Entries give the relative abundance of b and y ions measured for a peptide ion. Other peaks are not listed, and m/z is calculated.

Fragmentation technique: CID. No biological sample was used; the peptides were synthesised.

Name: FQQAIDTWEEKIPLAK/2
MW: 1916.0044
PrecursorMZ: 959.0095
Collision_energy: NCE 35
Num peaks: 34
276.134 4 b2
331.234 2 y3
404.193 10 b3
428.287 100 y4
464.279 1 y8++
475.230 15 b4
541.371 14 y5
557.319 3 y9++
588.314 10 b5
665.356 2 y11++
669.466 14 y6
703.341 16 b6
721.898 2 y12++
745.370 4 b12++
757.417 11 y13++
798.508 17 y7
804.389 7 b7
821.446 25 y14++
885.475 11 y15++
927.551 72 y8
990.468 5 b8
1113.630 14 y9
1119.510 5 b9
1214.678 32 y10
1248.553 6 b10
1329.705 24 y11
1376.648 7 b11
1442.789 7 y12
1489.732 34 b12
1513.826 7 y13
1586.785 1 b13
1641.885 2 y14
1699.869 1 b14
1770.906 1 b15

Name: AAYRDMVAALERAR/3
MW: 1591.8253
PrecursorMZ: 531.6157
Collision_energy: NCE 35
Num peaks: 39
175.119 22 y1
201.632 28 y3++
246.156 12 y2
266.154 2 y4++
289.140 4 b5++
306.145 2 b3
322.696 11 y5++
354.660 5 b6++
358.214 14 y6++
393.733 19 y7++
402.257 14 y3
404.195 7 b7++
439.713 11 b8++
443.267 16 y8++
462.246 15 b4
475.232 12 b9++
508.787 100 y9++
531.300 1 y4
531.774 1 b10++
566.301 49 y10++
577.273 35 b5
596.295 4 b11++
644.351 16 y11++
644.384 16 y5
674.346 58 b12++
708.313 37 b6
709.864 40 b13++
715.421 12 y6
725.883 4 y12++
761.401 2 y13++
786.458 8 y7
807.382 34 b7
878.419 23 b8
885.526 2 y8
949.456 26 b9
1016.567 1 y9
1062.540 4 b10
1131.594 1 y10
1191.583 12 b11

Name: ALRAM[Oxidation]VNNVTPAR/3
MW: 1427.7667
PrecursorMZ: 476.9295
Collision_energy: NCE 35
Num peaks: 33
171.118 1 b3++
172.108 1 y3++
175.119 1 y1
185.128 1 b2
222.632 3 y4++
246.156 1 y2
272.166 1 y5++
280.155 1 b5++
329.188 4 y6++
329.689 4 b6++
341.230 2 b3
343.209 21 y3
386.710 10 b7++
412.267 2 b4
435.743 8 y8++
443.732 13 b8++
444.257 100 y4
493.266 89 b9++
543.325 20 y5
543.790 20 b10++
559.302 4 b5
592.316 1 b11++
622.830 4 y11++
627.835 1 b12++
657.368 8 y6
658.370 7 b6
679.372 1 y12++
771.411 1 y7
772.413 3 b7
870.479 1 y8
886.456 3 b8
985.525 1 b9
1086.572 1 b10

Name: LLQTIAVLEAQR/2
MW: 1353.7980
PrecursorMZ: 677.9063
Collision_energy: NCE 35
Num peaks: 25
227.175 1 b2
303.178 6 y2
355.234 4 b3
358.208 1 y6++
374.215 16 y3
450.269 1 y8++
456.282 4 b4
500.793 1 y9++
503.257 51 y4
564.822 11 y10++
569.366 32 b5
616.341 30 y5
621.364 1 y11++
640.403 13 b6
715.410 25 y6
739.471 15 b7
786.447 100 y7
852.555 25 b8
899.531 6 y8
981.598 11 b9
1000.579 10 y9
1052.635 9 b10
1128.637 6 y10
1180.694 6 b11
1241.721 1 y11

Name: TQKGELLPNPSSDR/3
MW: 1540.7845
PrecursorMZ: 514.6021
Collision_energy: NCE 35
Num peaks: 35
175.119 2 y1
189.093 1 y3++
208.119 1 b4++
230.114 1 b2
281.135 6 y5++
290.146 1 y2
329.182 1 b6++
338.156 1 y6++
358.208 1 b3
377.178 4 y3
385.724 13 b7++
386.683 100 y7++
415.230 1 b4
434.250 3 b8++
443.225 6 y8++
464.210 2 y4
491.272 14 b9++
499.767 6 y9++
539.798 1 b10++
544.273 1 b5
561.263 19 y5
564.288 1 y10++
583.314 1 b11++
592.799 1 y11++
626.830 1 b12++
657.357 10 b6
675.306 3 y6
684.344 1 b13++
720.876 1 y13++
770.441 56 b7
772.358 17 y7
867.493 1 b8
885.442 1 y8
981.536 2 b9
1184.591 1 y11

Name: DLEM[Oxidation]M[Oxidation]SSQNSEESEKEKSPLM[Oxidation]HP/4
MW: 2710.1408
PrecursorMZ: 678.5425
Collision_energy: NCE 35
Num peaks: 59
229.118 8 b2
253.130 1 y2
257.128 1 y4++
305.655 2 y5++
349.171 3 y6++
358.161 5 b3
361.527 1 y9+++
400.165 2 y3
404.541 1 y10+++
413.218 1 y7++
433.552 1 y11+++
476.566 2 y12+++
477.739 1 y8++
505.196 5 b4
513.249 3 y4
519.580 1 y13+++
541.787 5 y9++
548.591 6 y14+++
586.605 11 y15+++
606.308 6 y10++
610.302 6 y5
629.291 12 y16+++
649.824 58 y11++
652.232 15 b5
658.302 43 y17+++
697.334 5 y6
701.289 1 b18+++
714.345 13 y12++
739.264 4 b6
778.867 9 y13++
820.347 4 b21+++
822.383 41 y14++
825.429 6 y7
826.296 3 b7
828.351 100 y21+++
866.033 27 b22+++
866.045 27 y22+++
879.346 18 b15++
879.404 18 y15++
943.433 5 y16++
943.867 5 b16++
954.354 3 b8
954.471 3 y8
986.949 4 y17++
1007.914 3 b17++
1030.465 6 y18++
1051.430 2 b18++
1068.397 1 b9
1082.566 1 y9
1103.983 1 y19++
1155.429 1 b10
1156.499 1 b20++
1177.501 1 y20++
1211.609 1 y10
1230.017 1 b21++
1284.472 1 b11
1413.514 1 b12
1629.589 1 b14
1886.727 1 b16

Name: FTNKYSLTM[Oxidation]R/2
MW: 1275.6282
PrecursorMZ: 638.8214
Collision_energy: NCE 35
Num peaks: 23
249.123 3 b2
312.163 2 y5++
322.154 3 y2
363.166 6 b3
371.182 1 b6++
423.202 11 y3
457.742 6 y7++
478.248 1 b8++
491.261 23 b4
514.763 41 y8++
536.286 10 y4
551.766 4 b9++
565.287 14 y9++
623.318 67 y5
654.325 22 b5
741.357 4 b6
786.381 100 y6
854.441 6 b7
914.476 15 y7
955.488 2 b8
1028.519 10 y8
1102.524 5 b9
1129.567 3 y9